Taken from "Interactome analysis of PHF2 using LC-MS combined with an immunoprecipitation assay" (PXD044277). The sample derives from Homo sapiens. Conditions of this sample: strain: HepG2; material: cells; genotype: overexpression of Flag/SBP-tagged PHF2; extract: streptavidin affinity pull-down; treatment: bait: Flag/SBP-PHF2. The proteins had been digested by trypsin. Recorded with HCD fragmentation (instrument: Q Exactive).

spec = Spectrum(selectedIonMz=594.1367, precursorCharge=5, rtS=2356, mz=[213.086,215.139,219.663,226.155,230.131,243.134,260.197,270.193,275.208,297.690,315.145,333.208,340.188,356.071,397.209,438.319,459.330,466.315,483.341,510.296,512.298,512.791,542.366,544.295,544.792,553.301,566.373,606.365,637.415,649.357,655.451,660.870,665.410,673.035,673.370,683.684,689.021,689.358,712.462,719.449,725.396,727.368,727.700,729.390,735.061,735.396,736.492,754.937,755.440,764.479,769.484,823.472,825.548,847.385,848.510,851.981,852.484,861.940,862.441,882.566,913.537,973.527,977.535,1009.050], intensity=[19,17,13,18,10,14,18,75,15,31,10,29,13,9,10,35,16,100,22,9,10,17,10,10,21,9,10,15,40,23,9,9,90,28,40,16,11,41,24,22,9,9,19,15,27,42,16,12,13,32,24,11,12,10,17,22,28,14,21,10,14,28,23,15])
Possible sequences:
  RIPVQAVWAGWGHASENPK(cam)LPELLLK	0.20
  RIPVQAVWAGWGHASE(cam)NPKLPELLLK	0.20
  RIPVQAVWAGWGHASENPKLPE(cam)LLLK	0.20
  RIPVQAVWAGWGH(cam)ASENPKLPELLLK	0.05
The site of the modification is ambiguous.
Neutral mass: 2965.647 Da
Annotated peaks under the best match:
- 215.14: internal-EL-CO
- 243.13: internal-EL
- 260.20: y2
- 270.19: b2
- 297.69: b5++
- 315.15: internal-WAG
- 333.21: b6++
- 340.19: internal-LPE
- 438.32: a4
- 466.32: b4
- 637.42: a6
- 649.36: y17+++
- 665.41: b6
- 673.04: y18+++
- 673.37: y18+++ isotope
- 712.46: y6
- 735.06: y19+++
- 735.40: y19+++ isotope
- 754.94: y13++
- 755.44: y13++ isotope
- 764.48: b7
- 823.47: y14++
- 825.55: y7
- 851.98: y15++
- 852.48: y15++ isotope
- 973.53: y17++
- 1009.05: y18++